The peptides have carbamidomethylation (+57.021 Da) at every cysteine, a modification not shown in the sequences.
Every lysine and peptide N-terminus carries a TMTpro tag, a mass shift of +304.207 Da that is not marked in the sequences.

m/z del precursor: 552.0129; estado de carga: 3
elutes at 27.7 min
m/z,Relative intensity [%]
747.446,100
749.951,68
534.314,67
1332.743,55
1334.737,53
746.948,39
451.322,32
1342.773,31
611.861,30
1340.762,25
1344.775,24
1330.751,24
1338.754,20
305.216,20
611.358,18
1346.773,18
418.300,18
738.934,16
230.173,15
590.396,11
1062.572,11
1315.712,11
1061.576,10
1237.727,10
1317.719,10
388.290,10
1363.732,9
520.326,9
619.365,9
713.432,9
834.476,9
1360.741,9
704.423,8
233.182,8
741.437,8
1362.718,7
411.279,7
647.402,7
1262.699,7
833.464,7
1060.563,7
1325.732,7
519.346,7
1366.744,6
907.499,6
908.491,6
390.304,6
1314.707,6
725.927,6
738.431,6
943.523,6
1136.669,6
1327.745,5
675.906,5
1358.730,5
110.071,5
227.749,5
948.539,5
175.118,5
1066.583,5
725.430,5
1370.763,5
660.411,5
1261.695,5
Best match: LTQGETLRK
P(correct): 0.90
Theoretical neutral mass: 1653.0070 Da
Error: +5.9 ppm
Matched intensity: 12%
Bond coverage: 6 of 8
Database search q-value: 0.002
Protein: Delta(24)-sterol reductase (DHCR24, Q15392)
Order not fixed by the main ion series: T6-R8
Annotation:
305.216 → tag ion
390.304 → a1
411.279 → y4^2
418.300 → b1
451.322 → y1
519.346 → b2
590.396 → y2-17
647.402 → b3
704.423 → b4
833.464 → b5

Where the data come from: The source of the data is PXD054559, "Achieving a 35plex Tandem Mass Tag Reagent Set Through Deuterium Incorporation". Source organism: Homo sapiens. The sample: material: cells. The digestion used trypsin. The experiment used HCD for fragmentation.